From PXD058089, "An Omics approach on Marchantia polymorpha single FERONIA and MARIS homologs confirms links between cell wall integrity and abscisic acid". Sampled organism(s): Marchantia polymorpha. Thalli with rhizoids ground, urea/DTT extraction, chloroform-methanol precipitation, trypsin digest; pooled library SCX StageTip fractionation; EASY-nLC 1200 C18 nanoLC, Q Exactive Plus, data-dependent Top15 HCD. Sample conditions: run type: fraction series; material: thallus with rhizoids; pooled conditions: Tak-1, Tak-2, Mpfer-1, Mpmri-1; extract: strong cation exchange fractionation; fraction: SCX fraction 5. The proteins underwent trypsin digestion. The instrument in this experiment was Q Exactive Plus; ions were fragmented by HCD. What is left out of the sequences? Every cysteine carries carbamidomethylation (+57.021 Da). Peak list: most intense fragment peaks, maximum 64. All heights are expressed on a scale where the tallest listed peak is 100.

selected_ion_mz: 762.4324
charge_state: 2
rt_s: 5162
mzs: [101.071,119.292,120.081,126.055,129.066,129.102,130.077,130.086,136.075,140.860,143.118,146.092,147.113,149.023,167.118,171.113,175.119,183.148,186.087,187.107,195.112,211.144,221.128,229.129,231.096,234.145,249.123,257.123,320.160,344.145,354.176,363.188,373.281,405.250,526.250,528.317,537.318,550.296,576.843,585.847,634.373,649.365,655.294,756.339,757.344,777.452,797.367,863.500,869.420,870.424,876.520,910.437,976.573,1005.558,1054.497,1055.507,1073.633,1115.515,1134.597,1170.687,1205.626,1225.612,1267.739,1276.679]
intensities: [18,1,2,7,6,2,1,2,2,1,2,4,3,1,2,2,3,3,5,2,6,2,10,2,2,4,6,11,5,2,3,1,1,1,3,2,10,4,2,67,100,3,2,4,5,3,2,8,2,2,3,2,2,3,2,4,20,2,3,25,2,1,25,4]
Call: AGQPPPLTIVFVER
Probability: 0.99
Mods: none
Elemental formula: C71H114N18O19
Mass error: -0.3 ppm
Explained intensity: 75%
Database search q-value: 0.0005
Neutral mass: 1522.850 Da
Order not fixed by the main ion series: A1-G2, T8-I9, F11-E13
Assignments: {"a2": 101.071, "F immonium": 120.081, "b2": 129.066, "int(PP-CO)": 167.118, "y1": 175.119, "int(PL-CO)": 183.148, "int(GQ)": 186.087, "int(PP)": 195.112, "int(PL)": 211.144, "a3": 229.129, "b3": 257.123, "b4": 354.176, "int(PPPL)": 405.250, "y9-H2O^2": 528.317, "y9^2": 537.318, "y4": 550.296, "y10-H2O^2": 576.843, "y10^2": 585.847, "y11^2": 634.373, "y5": 649.365, "y7": 863.500, "y8": 976.573, "y9": 1073.633, "y10": 1170.687, "y11": 1267.739}
Looks chimeric with: TFAAEEVSSMVLIK/2 at m/z 762.90, with y1 147.113, b2 249.123, b3 320.160, y3 373.281, y7 777.452, y8 876.520, y9 1005.558, y10 1134.597, y12 1276.679